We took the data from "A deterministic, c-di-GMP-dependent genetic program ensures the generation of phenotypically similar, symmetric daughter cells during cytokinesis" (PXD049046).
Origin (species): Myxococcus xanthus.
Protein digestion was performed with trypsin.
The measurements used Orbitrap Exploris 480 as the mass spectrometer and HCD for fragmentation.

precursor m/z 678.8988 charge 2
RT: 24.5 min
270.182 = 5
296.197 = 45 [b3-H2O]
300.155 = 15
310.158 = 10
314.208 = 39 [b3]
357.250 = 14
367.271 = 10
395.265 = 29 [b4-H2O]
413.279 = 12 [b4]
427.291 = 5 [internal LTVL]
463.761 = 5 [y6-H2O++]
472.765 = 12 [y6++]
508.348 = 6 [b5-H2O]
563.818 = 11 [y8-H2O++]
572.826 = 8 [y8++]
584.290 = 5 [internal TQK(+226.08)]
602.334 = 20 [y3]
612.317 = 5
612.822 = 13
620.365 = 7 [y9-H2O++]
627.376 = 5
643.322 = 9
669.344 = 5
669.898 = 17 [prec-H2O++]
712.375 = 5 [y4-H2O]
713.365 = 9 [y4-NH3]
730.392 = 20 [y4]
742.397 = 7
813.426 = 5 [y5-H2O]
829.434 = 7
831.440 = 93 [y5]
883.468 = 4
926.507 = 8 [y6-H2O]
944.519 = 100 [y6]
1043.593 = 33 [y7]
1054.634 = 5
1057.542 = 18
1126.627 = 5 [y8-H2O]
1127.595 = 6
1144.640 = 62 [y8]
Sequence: VLTVLTQK(+226.08)TK
Estimated confidence: very likely
Not ruled out: none close
Modifications: biotinylation on K8; Calculated mass: 1355.7847 Da; Mass error: -1.2 ppm; Intensity explained: 80%; Bond coverage: 6 of 9; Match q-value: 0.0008; Organism: Myxococcus xanthus